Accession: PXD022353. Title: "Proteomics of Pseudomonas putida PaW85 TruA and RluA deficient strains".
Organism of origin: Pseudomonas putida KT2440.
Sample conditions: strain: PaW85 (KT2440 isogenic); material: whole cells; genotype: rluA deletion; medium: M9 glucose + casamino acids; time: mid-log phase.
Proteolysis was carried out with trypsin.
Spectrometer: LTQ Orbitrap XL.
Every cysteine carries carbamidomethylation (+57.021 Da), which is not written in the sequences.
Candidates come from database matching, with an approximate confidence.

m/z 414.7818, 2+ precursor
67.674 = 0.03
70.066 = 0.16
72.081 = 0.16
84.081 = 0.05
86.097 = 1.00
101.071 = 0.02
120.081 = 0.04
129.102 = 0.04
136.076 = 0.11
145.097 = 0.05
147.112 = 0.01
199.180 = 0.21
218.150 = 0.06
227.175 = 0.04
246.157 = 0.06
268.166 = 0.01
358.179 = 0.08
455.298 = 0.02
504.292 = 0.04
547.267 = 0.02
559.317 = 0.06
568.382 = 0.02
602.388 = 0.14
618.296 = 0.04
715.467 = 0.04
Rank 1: ILATLVAK - fairly confident, 95%
Formula: C39H73N9O10
Monoisotopic mass: 827.5480 Da
Error: +1.2 ppm
Matched intensity: 70%
Cleavages seen: 4 of 7
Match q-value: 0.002
Protein match: DNA helicase-related protein (PP_3691, Q88GN0)
Location: 21-28
Taxon: Pseudomonas putida
Measured neutral mass: 827.549 Da
Residues the ladder does not order: A3-V6
Ion assignments: 86.097 -> Imm-L/I, 199.180 -> a2, 72.081 -> Imm-V, 602.388 -> y6, 218.150 -> y2, 84.081 -> Imm-K-NH3, 129.102 -> y1-H2O, 227.175 -> b2, 715.467 -> y7, 147.112 -> y1